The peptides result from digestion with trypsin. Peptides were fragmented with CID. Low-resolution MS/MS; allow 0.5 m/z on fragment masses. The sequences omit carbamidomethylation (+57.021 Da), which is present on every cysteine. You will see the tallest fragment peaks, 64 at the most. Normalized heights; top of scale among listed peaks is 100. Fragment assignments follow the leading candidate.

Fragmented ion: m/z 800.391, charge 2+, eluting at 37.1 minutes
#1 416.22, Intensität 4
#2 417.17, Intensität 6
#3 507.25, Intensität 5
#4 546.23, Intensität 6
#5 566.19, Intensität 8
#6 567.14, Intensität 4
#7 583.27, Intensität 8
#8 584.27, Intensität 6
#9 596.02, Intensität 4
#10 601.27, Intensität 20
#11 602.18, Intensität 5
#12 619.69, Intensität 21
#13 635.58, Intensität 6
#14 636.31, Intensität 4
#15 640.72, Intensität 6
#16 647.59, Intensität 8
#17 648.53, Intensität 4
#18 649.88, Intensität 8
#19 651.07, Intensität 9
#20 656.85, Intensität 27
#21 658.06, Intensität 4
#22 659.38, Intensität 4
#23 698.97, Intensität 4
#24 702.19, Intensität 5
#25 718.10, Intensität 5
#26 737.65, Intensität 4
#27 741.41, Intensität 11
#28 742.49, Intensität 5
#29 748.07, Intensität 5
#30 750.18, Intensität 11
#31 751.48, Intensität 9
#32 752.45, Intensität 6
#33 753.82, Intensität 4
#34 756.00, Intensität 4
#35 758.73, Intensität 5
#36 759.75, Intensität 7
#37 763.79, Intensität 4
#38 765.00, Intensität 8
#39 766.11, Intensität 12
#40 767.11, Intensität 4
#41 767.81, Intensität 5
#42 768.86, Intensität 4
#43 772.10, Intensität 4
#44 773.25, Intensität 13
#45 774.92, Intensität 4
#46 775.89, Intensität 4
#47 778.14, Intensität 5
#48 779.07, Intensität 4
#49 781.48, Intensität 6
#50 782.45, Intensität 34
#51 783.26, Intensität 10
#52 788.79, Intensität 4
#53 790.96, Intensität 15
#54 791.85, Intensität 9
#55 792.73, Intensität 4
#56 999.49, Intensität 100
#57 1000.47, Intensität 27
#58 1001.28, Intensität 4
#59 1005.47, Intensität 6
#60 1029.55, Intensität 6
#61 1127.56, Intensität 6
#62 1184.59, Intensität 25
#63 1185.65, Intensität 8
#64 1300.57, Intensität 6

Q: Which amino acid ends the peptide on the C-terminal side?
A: K (lysine).

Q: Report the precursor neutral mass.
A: 1598.767 Da, calculated as (m/z − 1.00728) × 2.

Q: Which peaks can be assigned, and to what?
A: 417.17 = y4; 546.23 = y5; 659.38 = y6; 773.25 = y7; 999.49 = y9; 1127.56 = y10; 1184.59 = y11; 656.85 = y12²⁺; 750.18 = y13²⁺; 416.22 = b3; 601.27 = b5; 583.27 = b5-H2O; 602.18 = b5 M+1; 1000.47 = y9 M+1; 1185.65 = y11 M+1

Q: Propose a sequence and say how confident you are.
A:
* TWQGQPENIEAAQK, probability 0.99